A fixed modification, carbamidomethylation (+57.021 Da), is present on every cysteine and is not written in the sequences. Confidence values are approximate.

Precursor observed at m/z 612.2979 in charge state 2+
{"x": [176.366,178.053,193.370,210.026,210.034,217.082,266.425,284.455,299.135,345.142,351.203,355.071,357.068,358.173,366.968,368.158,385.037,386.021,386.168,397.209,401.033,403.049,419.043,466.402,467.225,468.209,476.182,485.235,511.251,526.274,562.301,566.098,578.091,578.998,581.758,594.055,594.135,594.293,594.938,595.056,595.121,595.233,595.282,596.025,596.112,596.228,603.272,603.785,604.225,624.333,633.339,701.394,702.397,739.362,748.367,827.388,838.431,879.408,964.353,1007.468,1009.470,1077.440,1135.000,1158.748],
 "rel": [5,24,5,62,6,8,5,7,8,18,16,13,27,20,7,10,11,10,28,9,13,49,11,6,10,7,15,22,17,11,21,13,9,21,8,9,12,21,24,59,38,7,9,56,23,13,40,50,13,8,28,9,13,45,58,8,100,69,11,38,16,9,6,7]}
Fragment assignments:
397.209,y3
511.251,y4
624.333,y5
739.362,y6
838.431,y7
526.274,y9++
386.168,b4
485.235,b5
827.388,b8
368.158,b4-H2O
467.225,b5-H2O
468.209,b5-NH3
358.173,a4
603.785,precursor-NH3++
Likeliest peptide: GDNVVDINSYK
Certainty: high
PTMs: none
Calculated mass: 1222.5830 Da
Precursor mass error: -1.4 ppm
Explained intensity: 26%
Cleavages seen: 6 of 10
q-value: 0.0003
Species: Staphylococcus aureus
Observed mass: 1222.581 Da

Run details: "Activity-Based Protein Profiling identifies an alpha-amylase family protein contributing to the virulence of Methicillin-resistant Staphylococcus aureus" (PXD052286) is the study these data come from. In terms of species, the sample is from Staphylococcus aureus. Sample conditions: strain: USA300 JE2; material: cells; medium: tryptic soy agar with 100 mM MgCl2; time: 24 h growth; extract: streptavidin enrichment of probe-labelled proteins. Proteins were digested with trypsin. The measurements used LTQ Orbitrap as the mass spectrometer and CID for fragmentation.